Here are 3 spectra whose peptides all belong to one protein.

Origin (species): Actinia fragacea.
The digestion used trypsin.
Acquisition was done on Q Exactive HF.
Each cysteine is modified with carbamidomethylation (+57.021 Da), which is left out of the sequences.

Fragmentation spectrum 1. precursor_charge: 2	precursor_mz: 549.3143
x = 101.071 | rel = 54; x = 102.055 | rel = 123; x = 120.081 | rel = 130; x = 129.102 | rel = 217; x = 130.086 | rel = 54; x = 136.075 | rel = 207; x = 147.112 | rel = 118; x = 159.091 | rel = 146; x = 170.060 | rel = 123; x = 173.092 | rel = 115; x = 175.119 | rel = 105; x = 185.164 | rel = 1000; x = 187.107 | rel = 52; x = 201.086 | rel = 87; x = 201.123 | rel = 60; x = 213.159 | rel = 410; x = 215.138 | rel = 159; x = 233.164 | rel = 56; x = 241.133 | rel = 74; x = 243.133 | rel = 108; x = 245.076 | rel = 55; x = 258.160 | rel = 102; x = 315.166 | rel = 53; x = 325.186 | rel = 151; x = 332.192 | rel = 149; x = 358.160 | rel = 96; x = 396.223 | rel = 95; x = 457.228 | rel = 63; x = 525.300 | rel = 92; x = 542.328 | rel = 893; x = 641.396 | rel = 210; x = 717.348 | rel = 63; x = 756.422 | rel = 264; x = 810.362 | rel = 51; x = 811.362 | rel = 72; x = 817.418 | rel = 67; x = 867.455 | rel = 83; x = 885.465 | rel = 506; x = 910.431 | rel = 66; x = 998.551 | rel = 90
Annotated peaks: 147.112 y1 +K, 332.192 y3 +NA, 542.328 y5 +PL, 641.396 y6 +V, 756.422 y7 +D, 885.465 y8 +E, 998.551 y9 +L, 213.159 b2 +VL, 457.228 b4 +ED, 129.102 y1-H2O, 130.086 y1-NH3, 201.123 y2-NH3, 315.166 y3-NH3, 525.300 y5-NH3, 867.455 y8-H2O, 185.164 a2, 215.138 internal LE-CO, 243.133 internal LE, 245.076 internal ED, 325.186 internal PLN, 358.160 internal LED, 396.223 internal PLNA, 102.055 E immonium
Top candidate: VLEDVPLNAK, probability 0.99

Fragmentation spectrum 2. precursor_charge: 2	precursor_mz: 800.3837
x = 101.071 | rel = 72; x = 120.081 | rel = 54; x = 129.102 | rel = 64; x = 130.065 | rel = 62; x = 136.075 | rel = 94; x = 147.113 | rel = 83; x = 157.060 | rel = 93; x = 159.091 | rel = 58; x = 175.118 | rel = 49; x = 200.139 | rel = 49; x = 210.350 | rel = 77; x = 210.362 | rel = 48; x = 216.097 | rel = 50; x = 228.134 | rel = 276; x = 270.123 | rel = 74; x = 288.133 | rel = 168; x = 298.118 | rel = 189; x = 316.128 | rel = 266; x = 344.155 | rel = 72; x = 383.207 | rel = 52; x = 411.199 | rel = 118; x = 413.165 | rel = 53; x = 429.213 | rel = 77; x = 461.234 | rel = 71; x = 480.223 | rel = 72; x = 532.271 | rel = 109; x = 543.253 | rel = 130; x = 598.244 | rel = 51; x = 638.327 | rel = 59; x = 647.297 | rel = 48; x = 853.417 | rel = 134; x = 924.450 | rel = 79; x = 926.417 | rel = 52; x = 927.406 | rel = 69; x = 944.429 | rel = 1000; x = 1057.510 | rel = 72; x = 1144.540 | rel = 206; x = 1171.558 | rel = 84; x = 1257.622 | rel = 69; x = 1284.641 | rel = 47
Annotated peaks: 147.113 y1 +K, 461.234 y4 +NAE, 532.271 y5 +A, 647.297 y6 +D, 944.429 y9 +PAE, 1057.510 y10 +I, 1171.558 y11 +N, 1284.641 y12 +L, 316.128 b2 +EW, 429.213 b3 +L, 543.253 b4 +N, 129.102 y1-H2O, 926.417 y9-H2O, 927.406 y9-NH3, 298.118 b2-H2O, 411.199 b3-H2O, 638.327 b5-H2O, 288.133 a2, 200.139 internal LN-CO, 228.134 internal LN, 413.165 internal PAED, 598.244 internal PAEDAN, 159.091 W immonium
Top candidate: EWLNIPAEDANAEK, probability 0.99

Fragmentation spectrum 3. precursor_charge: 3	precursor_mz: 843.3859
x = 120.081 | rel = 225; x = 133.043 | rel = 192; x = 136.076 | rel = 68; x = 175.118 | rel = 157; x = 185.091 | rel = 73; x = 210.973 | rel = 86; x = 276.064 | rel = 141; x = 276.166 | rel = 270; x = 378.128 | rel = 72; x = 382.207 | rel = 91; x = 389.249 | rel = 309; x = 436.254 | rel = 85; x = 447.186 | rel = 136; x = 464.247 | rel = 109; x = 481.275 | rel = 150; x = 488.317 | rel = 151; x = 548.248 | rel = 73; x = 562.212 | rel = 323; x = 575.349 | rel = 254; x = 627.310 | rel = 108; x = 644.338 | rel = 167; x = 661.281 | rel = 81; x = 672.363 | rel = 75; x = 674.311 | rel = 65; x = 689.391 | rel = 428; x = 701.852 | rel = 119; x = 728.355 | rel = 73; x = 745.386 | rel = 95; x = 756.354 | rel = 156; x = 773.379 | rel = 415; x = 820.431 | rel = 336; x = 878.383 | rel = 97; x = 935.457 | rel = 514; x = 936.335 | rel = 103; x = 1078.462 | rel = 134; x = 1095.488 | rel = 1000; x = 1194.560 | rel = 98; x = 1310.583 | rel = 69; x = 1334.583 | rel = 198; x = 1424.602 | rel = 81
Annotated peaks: 175.118 y1 +R, 276.166 y2 +T, 389.249 y3 +I, 488.317 y4 +V, 575.349 y5 +S, 689.391 y6 +N, 820.431 y7 +M, 935.457 y8 +D, 1095.488 y9 +C, 548.248 y9 2+, 1194.560 y10 +V, 1424.602 y12 +DD, 878.383 y15 2+ +PSF, 481.275 b5, 644.338 b6 +Y, 773.379 b7 +E, 1334.583 b12, 672.363 y6-NH3, 1078.462 y9-NH3, 464.247 b5-NH3, 627.310 b6-NH3, 756.354 b7-NH3, 745.386 a7, 185.091 internal PS, 276.064 internal CD, 378.128 internal FDD, 382.207 internal GPNL, 447.186 internal PSFD, 562.212 internal PSFDD, 661.281 internal PSFDDV, 120.081 F immonium, 133.043 C(cam) immonium, 136.076 Y immonium
Top candidate: VGPNLYEPSFDDVCDMNSVITR, probability 0.99

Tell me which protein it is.
Poly [ADP-ribose] polymerase tankyrase-like (LOC116301320, A0A6P8IH97, Actinia tenebrosa).

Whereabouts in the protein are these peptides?
VLEDVPLNAK (152-161), VGPNLYEPSFDDVCDMNSVITR (171-192), EWLNIPAEDANAEK (910-923).

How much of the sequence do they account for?
46 out of 973 residues (5%).